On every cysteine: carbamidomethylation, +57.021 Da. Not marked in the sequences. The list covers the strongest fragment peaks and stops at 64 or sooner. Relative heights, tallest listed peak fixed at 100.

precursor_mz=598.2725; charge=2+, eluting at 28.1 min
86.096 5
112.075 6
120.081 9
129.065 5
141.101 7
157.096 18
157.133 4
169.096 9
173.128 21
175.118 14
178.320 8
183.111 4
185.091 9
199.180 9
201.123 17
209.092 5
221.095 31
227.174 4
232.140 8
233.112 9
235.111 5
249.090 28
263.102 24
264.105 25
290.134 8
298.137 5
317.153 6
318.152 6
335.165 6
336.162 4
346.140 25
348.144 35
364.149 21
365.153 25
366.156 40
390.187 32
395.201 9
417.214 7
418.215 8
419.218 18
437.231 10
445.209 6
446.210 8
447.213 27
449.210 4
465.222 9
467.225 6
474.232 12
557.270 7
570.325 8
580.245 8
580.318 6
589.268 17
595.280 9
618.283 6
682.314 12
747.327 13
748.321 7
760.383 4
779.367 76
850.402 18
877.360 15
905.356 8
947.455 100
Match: M(+15.99)TPAPSAEYGR
P(correct): 0.99
Monoisotopic mass: 1194.5339 Da
Precursor mass error: -2.9 ppm
Explained intensity: 48%
Backbone bonds with an ion: 8 of 10
Precursor neutral mass: 1194.530 Da
Order taken from the database: M1-T2, A7-E8
Peak assignments: 141.101 int(PA-CO); 169.096 int(PA); 175.118 y1; 185.091 b2-CH4SO; 221.095 a2; 232.140 y2; 249.090 b2; 346.140 b3; 364.149 int(AEY); 390.187 y7²⁺; 395.201 y3; 465.222 y9-H2O²⁺; 474.232 y9²⁺; 589.268 precursor-H2O²⁺; 595.280 y5; 682.314 y6; 779.367 y7; 850.402 y8; 947.455 y9

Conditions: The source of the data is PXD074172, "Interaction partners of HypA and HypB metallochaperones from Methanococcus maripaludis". This one is from Methanococcus maripaludis. Enzymatic digestion was performed using trypsin. The measurements were made on Orbitrap Fusion Lumos.